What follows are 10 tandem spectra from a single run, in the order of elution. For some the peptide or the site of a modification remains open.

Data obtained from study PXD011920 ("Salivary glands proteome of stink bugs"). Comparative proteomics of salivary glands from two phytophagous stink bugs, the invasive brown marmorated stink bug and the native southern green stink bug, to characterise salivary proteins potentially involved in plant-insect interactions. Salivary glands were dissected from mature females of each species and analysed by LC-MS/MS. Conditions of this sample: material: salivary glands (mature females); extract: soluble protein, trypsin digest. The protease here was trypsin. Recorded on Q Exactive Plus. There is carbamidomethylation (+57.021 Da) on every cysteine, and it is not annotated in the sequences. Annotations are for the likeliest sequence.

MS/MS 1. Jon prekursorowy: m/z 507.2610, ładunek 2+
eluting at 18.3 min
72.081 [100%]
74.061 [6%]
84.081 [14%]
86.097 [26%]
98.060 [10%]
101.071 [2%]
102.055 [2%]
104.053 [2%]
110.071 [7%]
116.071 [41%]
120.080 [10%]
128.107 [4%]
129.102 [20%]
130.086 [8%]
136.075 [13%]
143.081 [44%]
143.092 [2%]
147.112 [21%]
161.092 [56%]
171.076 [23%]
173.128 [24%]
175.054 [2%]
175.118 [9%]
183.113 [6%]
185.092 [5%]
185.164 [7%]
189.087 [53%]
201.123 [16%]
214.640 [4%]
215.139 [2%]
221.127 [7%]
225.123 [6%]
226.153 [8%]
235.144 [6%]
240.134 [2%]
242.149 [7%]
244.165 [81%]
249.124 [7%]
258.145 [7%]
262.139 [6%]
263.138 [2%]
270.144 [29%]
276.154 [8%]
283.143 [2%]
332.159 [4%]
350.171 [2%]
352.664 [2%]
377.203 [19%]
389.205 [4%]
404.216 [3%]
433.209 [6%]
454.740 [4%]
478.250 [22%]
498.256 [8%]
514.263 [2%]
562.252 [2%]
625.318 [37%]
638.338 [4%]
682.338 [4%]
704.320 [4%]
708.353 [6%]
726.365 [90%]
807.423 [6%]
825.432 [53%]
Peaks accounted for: none made
Call: no confident match
Precursor neutral mass: 1012.507 Da

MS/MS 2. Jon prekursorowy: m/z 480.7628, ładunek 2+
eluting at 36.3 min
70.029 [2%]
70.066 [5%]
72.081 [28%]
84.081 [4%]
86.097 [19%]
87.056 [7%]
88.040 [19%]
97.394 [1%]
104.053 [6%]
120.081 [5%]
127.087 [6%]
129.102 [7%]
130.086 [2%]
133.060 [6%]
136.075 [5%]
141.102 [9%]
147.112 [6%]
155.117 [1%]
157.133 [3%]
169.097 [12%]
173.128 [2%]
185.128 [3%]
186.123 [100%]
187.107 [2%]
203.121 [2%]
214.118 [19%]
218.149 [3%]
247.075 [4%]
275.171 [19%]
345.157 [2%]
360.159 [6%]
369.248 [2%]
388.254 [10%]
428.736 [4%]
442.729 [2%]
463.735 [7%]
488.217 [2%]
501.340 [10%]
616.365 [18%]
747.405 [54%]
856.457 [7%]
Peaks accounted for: none made
Call: no reliable match
Precursor neutral mass: 959.511 Da

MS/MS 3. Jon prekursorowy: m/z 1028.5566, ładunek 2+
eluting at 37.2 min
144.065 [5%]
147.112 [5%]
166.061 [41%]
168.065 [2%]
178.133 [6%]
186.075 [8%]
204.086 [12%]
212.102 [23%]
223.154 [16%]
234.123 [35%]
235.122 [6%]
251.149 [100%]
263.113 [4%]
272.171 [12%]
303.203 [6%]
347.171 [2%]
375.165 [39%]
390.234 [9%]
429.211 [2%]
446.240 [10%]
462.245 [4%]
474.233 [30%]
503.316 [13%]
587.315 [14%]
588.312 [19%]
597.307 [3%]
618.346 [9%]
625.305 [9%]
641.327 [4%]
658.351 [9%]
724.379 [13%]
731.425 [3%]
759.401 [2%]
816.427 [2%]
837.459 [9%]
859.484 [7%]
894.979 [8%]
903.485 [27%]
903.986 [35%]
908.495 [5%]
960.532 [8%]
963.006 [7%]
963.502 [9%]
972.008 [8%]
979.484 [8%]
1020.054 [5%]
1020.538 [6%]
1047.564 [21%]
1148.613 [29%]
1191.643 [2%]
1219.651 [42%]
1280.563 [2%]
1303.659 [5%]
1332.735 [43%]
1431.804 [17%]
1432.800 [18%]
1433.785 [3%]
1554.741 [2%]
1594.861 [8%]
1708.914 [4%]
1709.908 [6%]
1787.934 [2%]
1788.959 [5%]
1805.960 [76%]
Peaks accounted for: none made
Call: none found
Precursor neutral mass: 2055.099 Da

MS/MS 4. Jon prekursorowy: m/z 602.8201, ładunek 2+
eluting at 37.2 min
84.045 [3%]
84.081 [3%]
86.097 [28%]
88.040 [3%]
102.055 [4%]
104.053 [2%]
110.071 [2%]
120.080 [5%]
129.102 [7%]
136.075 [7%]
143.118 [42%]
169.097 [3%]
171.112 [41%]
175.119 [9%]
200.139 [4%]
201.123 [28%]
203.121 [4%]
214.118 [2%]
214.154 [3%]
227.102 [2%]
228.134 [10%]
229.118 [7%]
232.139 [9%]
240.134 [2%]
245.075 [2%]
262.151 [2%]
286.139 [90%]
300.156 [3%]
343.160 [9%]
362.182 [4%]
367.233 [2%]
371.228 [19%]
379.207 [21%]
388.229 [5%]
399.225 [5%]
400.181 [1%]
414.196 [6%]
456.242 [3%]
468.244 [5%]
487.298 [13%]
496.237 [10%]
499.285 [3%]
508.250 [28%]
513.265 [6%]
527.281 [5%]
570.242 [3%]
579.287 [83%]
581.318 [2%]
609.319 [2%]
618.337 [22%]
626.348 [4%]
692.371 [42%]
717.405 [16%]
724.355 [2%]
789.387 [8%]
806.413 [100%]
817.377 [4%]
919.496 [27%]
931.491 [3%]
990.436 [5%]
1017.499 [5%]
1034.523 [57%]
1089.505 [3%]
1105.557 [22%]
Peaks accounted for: none made
Call: unidentified
Precursor neutral mass: 1203.626 Da

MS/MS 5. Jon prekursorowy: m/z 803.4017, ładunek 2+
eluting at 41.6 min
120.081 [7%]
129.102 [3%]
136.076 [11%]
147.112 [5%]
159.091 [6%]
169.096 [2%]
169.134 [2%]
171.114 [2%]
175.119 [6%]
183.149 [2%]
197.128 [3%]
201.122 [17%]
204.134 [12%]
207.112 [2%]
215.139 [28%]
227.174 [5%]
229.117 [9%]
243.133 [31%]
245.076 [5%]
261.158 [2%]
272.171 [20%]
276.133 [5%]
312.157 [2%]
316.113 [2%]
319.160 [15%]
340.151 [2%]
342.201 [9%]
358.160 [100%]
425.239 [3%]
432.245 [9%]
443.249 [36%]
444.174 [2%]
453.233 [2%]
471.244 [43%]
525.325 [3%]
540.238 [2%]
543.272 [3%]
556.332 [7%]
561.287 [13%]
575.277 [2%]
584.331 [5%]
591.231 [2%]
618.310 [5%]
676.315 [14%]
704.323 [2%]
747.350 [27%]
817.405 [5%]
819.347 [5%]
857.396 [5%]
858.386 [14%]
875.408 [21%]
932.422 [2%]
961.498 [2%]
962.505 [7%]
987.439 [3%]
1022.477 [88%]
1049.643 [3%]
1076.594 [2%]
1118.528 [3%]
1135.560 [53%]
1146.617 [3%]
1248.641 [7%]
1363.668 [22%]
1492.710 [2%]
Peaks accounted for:
- 147.11: y1
- 204.13: y2
- 319.16: y3
- 561.29: y5
- 676.32: y6
- 747.35: y7
- 875.41: y8
- 1022.48: y9
- 1135.56: y10
- 1248.64: y11
- 1363.67: y12
- 1492.71: y13
- 243.13: b2
- 358.16: b3
- 471.24: b4
- 584.33: b5
- 129.10: y1-H2O
- 543.27: y5-H2O
- 857.40: y8-H2O
- 858.39: y8-NH3
- 1118.53: y10-NH3
- 340.15: b3-H2O
- 453.23: b4-H2O
- 215.14: a2
- 443.25: a4
- 556.33: a5
- 201.12: int DI-CO
- 227.17: int II
- 229.12: int DI
- 245.08: int ED
- 261.16: int IF
- 276.13: int FQ
- 342.20: int DII
- 120.08: immonium F
Call: IEDIIFQADE[Methyl]VDGK
P(correct): 35%
Lower-ranked matches: IEDIIFQADEVD[Methyl]GK, 25%
Precursor neutral mass: 1604.789 Da

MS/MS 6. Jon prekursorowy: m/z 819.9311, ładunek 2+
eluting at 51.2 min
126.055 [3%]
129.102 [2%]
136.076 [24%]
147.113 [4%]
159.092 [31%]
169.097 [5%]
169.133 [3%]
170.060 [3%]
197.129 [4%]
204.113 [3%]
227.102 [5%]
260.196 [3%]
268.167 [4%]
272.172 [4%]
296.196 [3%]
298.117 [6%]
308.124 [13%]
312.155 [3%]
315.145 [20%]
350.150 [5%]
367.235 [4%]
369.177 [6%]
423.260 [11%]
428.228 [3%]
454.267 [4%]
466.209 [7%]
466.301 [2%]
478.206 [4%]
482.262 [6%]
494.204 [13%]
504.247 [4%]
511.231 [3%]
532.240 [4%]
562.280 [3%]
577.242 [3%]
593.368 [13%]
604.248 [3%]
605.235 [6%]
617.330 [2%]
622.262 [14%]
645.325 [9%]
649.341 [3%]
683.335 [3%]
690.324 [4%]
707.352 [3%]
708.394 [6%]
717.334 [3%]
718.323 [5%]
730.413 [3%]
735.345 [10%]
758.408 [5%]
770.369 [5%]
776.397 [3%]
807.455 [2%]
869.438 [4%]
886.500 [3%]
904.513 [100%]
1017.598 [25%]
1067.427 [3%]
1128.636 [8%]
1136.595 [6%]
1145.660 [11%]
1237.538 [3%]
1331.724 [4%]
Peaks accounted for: none made
Call: unidentified
Precursor neutral mass: 1637.848 Da

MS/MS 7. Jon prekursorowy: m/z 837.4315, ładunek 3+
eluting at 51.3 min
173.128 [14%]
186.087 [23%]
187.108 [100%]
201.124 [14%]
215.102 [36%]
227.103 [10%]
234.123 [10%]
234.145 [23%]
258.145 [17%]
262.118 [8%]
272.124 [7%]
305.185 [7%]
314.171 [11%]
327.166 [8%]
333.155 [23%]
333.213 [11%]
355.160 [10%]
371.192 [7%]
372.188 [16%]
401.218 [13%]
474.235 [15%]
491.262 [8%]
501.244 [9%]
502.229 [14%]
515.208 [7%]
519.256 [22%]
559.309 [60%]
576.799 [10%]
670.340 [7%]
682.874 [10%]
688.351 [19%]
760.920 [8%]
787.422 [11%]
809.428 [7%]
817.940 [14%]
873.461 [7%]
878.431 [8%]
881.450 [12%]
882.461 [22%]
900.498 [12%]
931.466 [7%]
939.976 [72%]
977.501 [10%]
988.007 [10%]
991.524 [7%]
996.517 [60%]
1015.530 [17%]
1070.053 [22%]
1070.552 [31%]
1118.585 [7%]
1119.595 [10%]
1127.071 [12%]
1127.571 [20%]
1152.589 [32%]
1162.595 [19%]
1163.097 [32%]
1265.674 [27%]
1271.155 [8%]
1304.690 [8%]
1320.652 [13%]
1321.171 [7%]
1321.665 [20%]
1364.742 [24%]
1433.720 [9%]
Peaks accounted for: none made
Call: no reliable match
Precursor neutral mass: 2509.273 Da

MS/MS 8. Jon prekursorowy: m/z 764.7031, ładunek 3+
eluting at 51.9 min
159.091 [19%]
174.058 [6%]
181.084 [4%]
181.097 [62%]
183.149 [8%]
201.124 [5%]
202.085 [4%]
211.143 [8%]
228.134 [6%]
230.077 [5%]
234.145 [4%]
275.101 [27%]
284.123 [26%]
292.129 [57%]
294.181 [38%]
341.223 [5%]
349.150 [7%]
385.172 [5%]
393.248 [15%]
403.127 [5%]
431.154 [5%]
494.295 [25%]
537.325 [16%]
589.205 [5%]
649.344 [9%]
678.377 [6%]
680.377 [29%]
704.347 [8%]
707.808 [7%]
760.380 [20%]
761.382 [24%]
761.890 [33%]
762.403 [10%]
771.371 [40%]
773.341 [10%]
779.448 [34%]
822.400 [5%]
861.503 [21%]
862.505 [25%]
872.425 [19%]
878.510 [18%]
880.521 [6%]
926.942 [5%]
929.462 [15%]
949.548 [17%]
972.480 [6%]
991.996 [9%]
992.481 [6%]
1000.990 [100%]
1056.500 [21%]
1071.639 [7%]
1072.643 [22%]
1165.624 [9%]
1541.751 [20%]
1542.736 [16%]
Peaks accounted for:
- 294.18: y2
- 393.25: y3
- 494.30: y4
- 680.38: y5
- 779.45: y6
- 878.51: y7
- 949.55: y8
- 1541.75: y13
- 771.37: y13^2
- 872.43: y15^2
- 972.48: y17^2
- 1000.99: y18^2
- 292.13: b2
- 349.15: b3
- 992.00: y18-H2O^2
- 992.48: y18-NH3^2
- 1056.50: y19-NH3^2
- 275.10: b2-NH3
- 201.12: int SL
- 159.09: immonium W
Call: YQGSLTTPPCSEAVVWTVFK, carrying a sodium ion in place of a proton (+21.982 Da) at an undetermined site
P(correct): 90%
Lower-ranked matches: none close
Precursor neutral mass: 2291.087 Da

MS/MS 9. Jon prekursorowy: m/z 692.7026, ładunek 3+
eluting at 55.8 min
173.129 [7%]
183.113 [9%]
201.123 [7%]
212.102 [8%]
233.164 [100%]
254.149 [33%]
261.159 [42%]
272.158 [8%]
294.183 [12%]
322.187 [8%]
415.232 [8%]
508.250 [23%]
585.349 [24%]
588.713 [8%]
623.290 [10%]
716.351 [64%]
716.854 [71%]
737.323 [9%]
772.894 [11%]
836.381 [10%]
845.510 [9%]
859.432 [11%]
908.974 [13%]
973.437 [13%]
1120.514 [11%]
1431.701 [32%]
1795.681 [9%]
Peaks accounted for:
- 322.19: y2
- 508.25: y4
- 737.32: y6
- 836.38: y7
- 973.44: y8
- 1120.51: y9
- 1431.70: y12
- 716.35: y12^2
- 772.89: y13^2
- 261.16: b2
- 233.16: a2
- 173.13: int VT-CO
- 183.11: int VT-H2O
- 201.12: int VT
- 254.15: int VTA-H2O
- 272.16: int VTA
- 716.85: y12^2 isotope
Call: FIVTALPTIFHVNN[Deamidated]GEFR
P(correct): 95%
Lower-ranked matches: FIVTALPTIFHVN[Deamidated]NGEFR, 5%
Intensity explained: 81% | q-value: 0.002 | Precursor neutral mass: 2075.086 Da | Residues whose order the peaks leave open: F1-I2, V3-A5, P7-I9, N13-N14, G15-E16, F17-R18

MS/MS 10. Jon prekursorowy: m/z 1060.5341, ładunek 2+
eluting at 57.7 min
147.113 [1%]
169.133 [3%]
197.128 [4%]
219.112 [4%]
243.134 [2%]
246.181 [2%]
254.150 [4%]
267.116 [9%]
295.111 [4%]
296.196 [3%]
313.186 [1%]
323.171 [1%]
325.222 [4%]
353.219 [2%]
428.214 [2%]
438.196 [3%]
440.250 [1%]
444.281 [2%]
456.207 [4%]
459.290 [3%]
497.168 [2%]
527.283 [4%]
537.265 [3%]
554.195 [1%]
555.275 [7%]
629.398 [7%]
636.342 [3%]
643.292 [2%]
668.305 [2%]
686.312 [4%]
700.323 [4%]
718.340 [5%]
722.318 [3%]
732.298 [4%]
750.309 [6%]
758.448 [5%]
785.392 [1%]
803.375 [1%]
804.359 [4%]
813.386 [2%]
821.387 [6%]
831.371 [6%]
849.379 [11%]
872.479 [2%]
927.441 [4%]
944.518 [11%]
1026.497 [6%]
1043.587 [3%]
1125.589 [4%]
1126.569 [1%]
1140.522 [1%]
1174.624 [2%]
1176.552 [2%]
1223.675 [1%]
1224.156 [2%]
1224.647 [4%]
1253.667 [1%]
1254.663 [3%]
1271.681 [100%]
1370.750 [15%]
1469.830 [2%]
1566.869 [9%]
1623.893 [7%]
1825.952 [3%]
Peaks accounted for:
- 147.11: y1
- 246.18: y2
- 459.29: y4
- 629.40: y6
- 758.45: y7
- 944.52: y8
- 1043.59: y9
- 1174.62: y10
- 1271.68: y11
- 636.34: y11^2
- 1370.75: y12
- 1469.83: y13
- 1566.87: y14
- 1623.89: y15
- 1825.95: y17
- 295.11: b2
- 497.17: b4
- 554.20: b5
- 750.31: b7
- 849.38: b8
- 1176.55: b11
- 1253.67: y11-H2O
- 1254.66: y11-NH3
- 732.30: b7-H2O
- 831.37: b8-H2O
- 267.12: a2
- 722.32: a7
- 821.39: a8
- 169.13: int PV-CO
- 197.13: int PV
- 254.15: int GPV
- 296.20: int PVV
- 313.19: int NVV
- 353.22: int GPVV
- 643.29: int PMVWE
Call: YMN[Deamidated]SGPVVPMVWEGLNVVK
P(correct): 98%
Lower-ranked matches: none close
Intensity explained: 75% | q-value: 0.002 | Precursor neutral mass: 2119.054 Da | Residues whose order the peaks leave open: Y1-M2, N3-S4, G14-L15, N16-V17